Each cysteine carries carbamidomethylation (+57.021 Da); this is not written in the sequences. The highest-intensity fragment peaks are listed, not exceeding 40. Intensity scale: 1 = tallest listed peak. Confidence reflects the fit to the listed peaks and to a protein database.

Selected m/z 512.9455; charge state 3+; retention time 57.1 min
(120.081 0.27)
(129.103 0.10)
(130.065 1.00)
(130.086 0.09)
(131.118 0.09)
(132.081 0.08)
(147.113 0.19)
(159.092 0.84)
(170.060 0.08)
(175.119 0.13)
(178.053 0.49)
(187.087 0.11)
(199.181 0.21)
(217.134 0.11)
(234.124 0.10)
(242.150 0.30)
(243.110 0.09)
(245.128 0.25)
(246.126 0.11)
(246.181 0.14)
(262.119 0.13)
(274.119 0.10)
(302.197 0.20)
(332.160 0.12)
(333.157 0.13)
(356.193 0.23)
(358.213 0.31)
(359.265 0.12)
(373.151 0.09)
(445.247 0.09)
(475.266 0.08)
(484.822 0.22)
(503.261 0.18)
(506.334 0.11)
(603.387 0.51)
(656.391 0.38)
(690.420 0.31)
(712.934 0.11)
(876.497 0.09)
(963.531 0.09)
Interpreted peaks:
y1+ +K	147.113
y2+ +V	246.181
y3+ +L	359.265
y4+ +F	506.334
y5+ +P	603.387
y5++	302.197
y6+ +S	690.420
y7+ +W	876.497
y8+ +S	963.531
b2+ +IQ	242.150
b3+ +N	356.193
b4+ +F	503.261
y1-H2O+	129.103
y1-NH3+	130.086
a4+	475.266
internal PF-CO	217.134
internal NF-CO	234.124
internal QN	243.110
internal PF	245.128
internal SW-CO	246.126
internal NF	262.119
internal SW	274.119
internal SPF	332.160
internal NFA	333.157
internal PFL	358.213
internal SPFL	445.247
Imm-F	120.081
Imm-W	159.092
Peptide call: IQNFASWSPFLVK
Conf.: very strong, 99%
Other contenders: nothing close
Modifications: none
Molecular formula: C75H109N17O18
Precursor mass error: +0.7 ppm
Share of listed intensity explained: 64%
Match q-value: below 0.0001
Protein match: Adrenodoxin reductase (FRAAL2849, Q0RLW0)
Taxon: Frankia alni
Order not shown by the fragments: I1-Q2

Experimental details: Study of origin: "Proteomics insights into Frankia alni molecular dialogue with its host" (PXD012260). Sample organism: Frankia alni ACN14a. Recorded for this sample: strain: ACN14a. The protease here was trypsin. Spectra were acquired on Q Exactive.